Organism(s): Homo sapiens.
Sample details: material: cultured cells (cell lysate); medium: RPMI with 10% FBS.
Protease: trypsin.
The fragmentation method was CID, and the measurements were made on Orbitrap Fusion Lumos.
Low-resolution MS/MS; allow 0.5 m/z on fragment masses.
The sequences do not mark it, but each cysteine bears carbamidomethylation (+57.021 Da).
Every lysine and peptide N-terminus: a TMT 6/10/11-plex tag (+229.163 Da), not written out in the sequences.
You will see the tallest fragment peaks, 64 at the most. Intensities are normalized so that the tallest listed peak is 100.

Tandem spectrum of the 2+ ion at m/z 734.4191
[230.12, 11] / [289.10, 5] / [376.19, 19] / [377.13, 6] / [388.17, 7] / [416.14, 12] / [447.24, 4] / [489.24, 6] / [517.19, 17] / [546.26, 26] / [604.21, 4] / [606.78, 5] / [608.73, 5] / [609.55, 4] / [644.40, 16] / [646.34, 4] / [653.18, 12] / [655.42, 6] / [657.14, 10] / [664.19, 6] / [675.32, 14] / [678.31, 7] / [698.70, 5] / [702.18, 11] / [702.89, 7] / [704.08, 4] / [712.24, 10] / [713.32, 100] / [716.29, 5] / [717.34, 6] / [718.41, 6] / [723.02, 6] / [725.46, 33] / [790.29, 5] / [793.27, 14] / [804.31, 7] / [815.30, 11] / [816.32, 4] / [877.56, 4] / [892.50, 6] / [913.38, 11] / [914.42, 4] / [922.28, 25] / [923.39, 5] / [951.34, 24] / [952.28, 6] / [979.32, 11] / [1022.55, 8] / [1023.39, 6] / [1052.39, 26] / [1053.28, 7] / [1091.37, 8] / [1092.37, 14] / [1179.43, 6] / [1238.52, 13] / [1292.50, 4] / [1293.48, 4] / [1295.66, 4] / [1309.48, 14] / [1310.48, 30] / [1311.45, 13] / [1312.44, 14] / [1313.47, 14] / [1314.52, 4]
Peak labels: {"y1+": 376.19, "y1+ 13C": 377.13, "a1+": 388.17, "b1+": 416.14, "b2+": 517.19, "y3+": 546.26, "b3-H2O+": 646.34, "b3+": 664.19, "y4+": 675.32, "prec-H2O++": 725.46, "b4+": 793.27, "y5+": 804.31, "b5+": 922.28, "b5+ 13C": 923.39, "y6+": 951.34, "y6+ 13C": 952.28, "b6+": 979.32, "y7+": 1052.39, "y7+ 13C": 1053.28, "b7+": 1092.37}
Match: WTFEEGIK
Est. probability: 99%
Mods: only the fixed ones | Formula: C64[13C]8H108N12[15N]2O18 | Precursor mass error: +4.2 ppm | Bonds covered: 7 of 7 | Source protein: Pre-mRNA-processing factor 39 (PRPF39, Q86UA1) | Residues: 332-339 | Protein's organism: Homo sapiens